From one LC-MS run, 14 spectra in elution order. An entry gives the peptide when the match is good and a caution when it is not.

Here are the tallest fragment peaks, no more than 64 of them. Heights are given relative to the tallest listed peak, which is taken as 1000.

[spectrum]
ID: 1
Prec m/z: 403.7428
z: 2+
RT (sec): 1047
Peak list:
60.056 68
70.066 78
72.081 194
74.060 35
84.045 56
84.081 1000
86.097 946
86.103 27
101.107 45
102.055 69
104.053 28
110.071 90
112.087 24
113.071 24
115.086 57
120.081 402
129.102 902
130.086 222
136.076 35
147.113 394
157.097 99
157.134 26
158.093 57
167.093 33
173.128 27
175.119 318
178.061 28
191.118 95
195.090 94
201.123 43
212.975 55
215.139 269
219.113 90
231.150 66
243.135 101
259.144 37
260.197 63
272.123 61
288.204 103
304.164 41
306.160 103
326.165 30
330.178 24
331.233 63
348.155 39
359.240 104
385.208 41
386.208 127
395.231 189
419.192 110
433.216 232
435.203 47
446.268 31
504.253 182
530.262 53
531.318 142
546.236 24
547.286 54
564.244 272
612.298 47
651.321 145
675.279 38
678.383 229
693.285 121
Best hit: KFAEAIK
Probability correct: 85%
Other possibilities: something unlisted (15%)
Share of listed intensity explained: 58% | Taxon: Bos taurus | Measured neutral mass: 805.471 Da
Interpreted peaks: 84.045 is immonium E-H2O, 84.081 is immonium K-NH3, 86.097 is immonium L/I, 101.107 is a1, 102.055 is immonium E, 120.081 is immonium F, 129.102 is y1-H2O, 130.086 is y1-NH3, 147.113 is y1, 259.144 is b2-NH3, 260.197 is y2, 272.123 is internal AEA, 330.178 is b3-NH3, 331.233 is y3, 348.155 is internal FAE, 385.208 is internal AEAI, 395.231 is parent-NH3++, 419.192 is internal FAEA, 530.262 is b5-NH3, 531.318 is y5, 547.286 is b5, 678.383 is y6

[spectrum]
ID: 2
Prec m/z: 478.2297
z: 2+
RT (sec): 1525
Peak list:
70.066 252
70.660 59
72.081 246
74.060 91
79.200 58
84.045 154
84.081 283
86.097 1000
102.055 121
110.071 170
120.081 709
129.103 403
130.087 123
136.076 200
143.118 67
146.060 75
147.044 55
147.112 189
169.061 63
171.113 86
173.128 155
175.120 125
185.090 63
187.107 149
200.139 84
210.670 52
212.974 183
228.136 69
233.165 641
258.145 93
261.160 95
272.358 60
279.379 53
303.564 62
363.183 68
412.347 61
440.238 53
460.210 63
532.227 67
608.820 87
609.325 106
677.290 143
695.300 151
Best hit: not identified
Measured neutral mass: 954.445 Da

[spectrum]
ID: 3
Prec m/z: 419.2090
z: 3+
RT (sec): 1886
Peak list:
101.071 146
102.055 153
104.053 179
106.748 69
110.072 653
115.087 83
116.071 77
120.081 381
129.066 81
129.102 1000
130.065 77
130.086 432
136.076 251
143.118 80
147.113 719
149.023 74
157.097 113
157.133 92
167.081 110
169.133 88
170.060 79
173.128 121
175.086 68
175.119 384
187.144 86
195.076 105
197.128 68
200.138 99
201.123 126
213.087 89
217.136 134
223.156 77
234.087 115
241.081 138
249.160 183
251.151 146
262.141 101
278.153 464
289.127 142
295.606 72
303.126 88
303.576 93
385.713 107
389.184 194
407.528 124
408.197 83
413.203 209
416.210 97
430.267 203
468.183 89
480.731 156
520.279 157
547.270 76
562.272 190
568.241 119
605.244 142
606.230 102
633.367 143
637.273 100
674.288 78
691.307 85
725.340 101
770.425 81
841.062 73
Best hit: QENNHLLEMK
Probability correct: 90%
Share of listed intensity explained: 54% | Taxon: Bos taurus | Measured neutral mass: 1254.605 Da
Interpreted peaks: 101.071 is a1, 102.055 is immonium E, 104.053 is immonium M, 110.072 is immonium H, 129.102 is y1-H2O, 130.086 is y1-NH3, 147.113 is y1, 223.156 is internal HL-CO, 241.081 is b2-NH3, 251.151 is internal HL, 278.153 is y2, 303.126 is b5-H2O++, 385.713 is y6++, 389.184 is y3-H2O, 413.203 is parent-H2O+++, 416.210 is b7-H2O++, 468.183 is b4-H2O, 480.731 is b8-H2O++, 520.279 is y4, 605.244 is b5-H2O, 606.230 is b5-NH3, 633.367 is y5, 770.425 is y6

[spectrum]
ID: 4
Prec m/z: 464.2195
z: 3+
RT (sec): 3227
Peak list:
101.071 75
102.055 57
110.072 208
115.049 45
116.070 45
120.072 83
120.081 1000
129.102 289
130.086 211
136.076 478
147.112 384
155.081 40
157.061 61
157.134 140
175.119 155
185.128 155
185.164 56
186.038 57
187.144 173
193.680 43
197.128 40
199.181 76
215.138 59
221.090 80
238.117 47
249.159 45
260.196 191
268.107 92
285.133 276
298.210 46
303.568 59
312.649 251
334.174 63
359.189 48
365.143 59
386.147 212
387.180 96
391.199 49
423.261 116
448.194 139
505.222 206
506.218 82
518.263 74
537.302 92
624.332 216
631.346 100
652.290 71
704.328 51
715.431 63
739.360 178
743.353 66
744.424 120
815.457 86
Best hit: not identified
Measured neutral mass: 1389.637 Da

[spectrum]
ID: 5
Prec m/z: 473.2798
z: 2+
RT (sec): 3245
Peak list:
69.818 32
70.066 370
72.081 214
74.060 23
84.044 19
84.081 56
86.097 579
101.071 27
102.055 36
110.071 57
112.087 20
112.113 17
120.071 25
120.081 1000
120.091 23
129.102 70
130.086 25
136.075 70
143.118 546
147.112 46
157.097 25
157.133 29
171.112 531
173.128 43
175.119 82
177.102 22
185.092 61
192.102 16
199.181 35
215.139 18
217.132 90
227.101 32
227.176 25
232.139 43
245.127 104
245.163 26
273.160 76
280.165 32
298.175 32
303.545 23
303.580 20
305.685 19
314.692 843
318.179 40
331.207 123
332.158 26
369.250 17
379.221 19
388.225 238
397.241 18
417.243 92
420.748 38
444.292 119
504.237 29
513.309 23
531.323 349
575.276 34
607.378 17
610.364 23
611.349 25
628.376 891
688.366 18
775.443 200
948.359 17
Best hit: no confident match
Measured neutral mass: 944.545 Da

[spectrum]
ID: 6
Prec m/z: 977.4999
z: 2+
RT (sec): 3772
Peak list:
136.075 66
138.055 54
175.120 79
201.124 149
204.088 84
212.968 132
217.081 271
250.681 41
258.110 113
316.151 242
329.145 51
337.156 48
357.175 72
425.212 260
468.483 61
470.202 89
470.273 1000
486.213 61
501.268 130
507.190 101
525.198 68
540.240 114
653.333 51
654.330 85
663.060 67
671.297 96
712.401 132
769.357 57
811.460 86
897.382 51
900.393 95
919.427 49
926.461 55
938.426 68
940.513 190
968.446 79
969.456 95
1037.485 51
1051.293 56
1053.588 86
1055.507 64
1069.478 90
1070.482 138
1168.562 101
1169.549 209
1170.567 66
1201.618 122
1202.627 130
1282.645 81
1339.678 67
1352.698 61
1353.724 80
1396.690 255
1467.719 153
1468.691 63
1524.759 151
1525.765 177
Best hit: no reliable match
Measured neutral mass: 1952.985 Da
A peptide near this m/z would explain some peaks: SEVIGDGNQIEVEIPPTR, 2+, precursor 977.00. Ions: 175.120 is y1, 217.081 is b2, 316.151 is b3, 470.273 is y4, 712.401 is y6, 940.513 is y8, 1053.588 is y9, 1524.759 is y14

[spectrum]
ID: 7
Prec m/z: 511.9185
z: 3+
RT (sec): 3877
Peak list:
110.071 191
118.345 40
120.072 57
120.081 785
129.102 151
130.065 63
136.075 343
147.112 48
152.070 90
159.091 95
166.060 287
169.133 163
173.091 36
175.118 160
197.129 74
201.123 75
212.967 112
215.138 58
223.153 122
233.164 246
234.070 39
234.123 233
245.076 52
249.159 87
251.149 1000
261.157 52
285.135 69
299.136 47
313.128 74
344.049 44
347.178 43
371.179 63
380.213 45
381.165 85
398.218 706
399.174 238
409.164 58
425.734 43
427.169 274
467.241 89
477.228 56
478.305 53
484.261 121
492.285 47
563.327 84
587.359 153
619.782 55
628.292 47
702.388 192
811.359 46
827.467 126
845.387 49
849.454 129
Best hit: not identified
Measured neutral mass: 1532.734 Da

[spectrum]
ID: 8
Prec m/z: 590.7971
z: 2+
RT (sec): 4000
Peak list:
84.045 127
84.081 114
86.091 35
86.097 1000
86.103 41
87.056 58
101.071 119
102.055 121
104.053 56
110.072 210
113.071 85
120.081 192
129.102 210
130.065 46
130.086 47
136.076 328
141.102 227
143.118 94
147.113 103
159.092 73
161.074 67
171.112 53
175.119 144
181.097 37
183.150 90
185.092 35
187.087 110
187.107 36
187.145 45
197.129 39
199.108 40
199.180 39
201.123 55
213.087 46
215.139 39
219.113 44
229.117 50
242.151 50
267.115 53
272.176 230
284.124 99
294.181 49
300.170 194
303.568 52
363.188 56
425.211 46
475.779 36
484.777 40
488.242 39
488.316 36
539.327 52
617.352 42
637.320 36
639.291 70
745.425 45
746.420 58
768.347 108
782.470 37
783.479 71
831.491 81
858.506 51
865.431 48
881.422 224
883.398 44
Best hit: LWIEFESEK
Probability correct: 80%
Other possibilities: something unlisted (20%)
Measured neutral mass: 1179.580 Da
Interpreted peaks: 84.045 is immonium E-H2O, 84.081 is immonium K-NH3, 86.097 is immonium L/I, 102.055 is immonium E, 120.081 is immonium F, 129.102 is y1-H2O, 130.086 is y1-NH3, 147.113 is y1, 159.092 is immonium W, 272.176 is a2, 300.170 is b2, 363.188 is y3, 639.291 is y5, 768.347 is y6, 881.422 is y7

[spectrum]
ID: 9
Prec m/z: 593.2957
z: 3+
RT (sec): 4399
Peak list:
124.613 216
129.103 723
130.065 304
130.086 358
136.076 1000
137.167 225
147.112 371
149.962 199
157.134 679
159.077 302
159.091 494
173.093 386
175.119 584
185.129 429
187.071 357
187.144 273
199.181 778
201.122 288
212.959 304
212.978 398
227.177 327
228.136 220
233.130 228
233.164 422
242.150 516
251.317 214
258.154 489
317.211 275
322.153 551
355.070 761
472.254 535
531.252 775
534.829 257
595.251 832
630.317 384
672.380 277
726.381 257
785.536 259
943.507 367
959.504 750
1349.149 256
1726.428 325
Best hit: unidentified
Measured neutral mass: 1776.865 Da

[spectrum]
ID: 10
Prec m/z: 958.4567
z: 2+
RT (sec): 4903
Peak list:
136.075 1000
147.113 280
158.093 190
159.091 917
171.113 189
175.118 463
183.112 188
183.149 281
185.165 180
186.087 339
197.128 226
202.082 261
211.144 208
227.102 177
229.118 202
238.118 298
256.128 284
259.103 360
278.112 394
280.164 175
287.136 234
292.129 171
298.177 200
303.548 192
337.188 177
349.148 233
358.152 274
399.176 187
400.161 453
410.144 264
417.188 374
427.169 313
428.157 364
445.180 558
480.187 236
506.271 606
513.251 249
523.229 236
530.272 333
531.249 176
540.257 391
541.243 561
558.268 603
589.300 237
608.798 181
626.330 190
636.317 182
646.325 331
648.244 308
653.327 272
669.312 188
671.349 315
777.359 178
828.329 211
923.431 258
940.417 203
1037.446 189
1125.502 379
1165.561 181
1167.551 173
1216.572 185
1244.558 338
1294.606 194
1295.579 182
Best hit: no peptide assigned
Measured neutral mass: 1914.899 Da

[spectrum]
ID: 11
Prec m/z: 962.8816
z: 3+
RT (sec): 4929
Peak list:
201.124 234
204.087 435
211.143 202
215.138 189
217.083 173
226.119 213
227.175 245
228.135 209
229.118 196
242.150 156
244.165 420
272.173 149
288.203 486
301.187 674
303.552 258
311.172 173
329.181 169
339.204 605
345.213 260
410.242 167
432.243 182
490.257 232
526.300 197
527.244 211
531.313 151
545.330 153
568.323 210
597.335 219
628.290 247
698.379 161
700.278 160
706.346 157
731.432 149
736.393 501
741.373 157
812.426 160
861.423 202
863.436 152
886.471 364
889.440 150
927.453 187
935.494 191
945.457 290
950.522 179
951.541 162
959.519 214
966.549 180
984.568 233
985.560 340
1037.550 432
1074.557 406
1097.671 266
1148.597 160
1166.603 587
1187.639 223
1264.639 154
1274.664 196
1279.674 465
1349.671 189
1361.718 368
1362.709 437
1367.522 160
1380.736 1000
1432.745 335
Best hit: not identified
Measured neutral mass: 2885.623 Da

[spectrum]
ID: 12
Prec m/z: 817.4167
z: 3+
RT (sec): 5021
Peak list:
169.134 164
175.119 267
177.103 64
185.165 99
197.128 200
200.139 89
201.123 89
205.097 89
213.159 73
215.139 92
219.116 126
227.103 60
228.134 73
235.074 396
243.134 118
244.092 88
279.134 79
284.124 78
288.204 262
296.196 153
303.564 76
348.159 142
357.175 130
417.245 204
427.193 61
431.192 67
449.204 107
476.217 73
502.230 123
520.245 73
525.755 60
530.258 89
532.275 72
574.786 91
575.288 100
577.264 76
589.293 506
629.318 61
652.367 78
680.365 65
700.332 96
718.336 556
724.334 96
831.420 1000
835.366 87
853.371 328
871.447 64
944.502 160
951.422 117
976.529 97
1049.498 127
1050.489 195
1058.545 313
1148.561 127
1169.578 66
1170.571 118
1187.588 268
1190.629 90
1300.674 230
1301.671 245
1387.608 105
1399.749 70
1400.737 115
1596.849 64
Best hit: LSSDRLETRISELTSELTDER
Probability correct: 30%
Other possibilities: something unlisted (70%)
Measured neutral mass: 2449.228 Da
Interpreted peaks: 175.119 is y1, 201.123 is b2, 502.230 is y4-H2O, 520.245 is y4, 532.275 is y9++, 1058.545 is b9

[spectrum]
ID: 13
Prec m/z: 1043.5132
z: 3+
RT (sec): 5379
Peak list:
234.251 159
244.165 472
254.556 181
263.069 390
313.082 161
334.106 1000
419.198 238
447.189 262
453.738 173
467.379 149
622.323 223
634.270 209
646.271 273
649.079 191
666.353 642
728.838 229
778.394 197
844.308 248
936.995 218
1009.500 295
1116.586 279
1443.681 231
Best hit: unknown
Measured neutral mass: 3127.518 Da

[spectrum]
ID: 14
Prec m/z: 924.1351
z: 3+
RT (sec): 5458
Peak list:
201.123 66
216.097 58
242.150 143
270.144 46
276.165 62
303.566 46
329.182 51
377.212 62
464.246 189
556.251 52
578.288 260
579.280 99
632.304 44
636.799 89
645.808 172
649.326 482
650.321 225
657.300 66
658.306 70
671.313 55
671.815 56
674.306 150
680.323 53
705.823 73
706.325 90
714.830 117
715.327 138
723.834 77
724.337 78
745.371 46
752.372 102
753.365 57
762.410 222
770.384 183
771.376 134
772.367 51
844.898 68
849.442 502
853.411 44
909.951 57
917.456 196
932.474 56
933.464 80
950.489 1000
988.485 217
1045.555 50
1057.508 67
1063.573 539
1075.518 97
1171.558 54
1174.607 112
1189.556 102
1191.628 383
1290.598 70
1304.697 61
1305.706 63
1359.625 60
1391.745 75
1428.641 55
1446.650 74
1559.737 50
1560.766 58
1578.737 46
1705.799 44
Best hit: no reliable match
Measured neutral mass: 2769.383 Da
A peptide near this m/z would explain some peaks: FAAEHTIFASNTSSLQITSLANSTTR, 3+, precursor 923.46. Ions: 276.165 is y2, 377.212 is y3, 464.246 is y4, 556.251 is b5, 578.288 is y5, 649.326 is y6, 657.300 is b6, 762.410 is y7, 770.384 is b7, 849.442 is y8, 917.456 is b8, 950.489 is y9, 988.485 is b9, 1063.573 is y10, 1075.518 is b10, 1189.556 is b11, 1191.628 is y11, 1391.745 is y13

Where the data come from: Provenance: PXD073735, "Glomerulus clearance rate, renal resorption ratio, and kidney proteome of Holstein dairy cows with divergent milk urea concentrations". The sample was taken from Bos taurus. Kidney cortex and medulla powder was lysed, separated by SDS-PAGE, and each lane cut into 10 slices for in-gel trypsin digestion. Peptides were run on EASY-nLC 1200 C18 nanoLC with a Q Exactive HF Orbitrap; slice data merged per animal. Conditions of this sample: strain: German Holstein; material: kidney cortex and medulla; medium: total mixed ration, 15% crude protein. Cleaved with trypsin. The mass spectrometer was Q Exactive HF.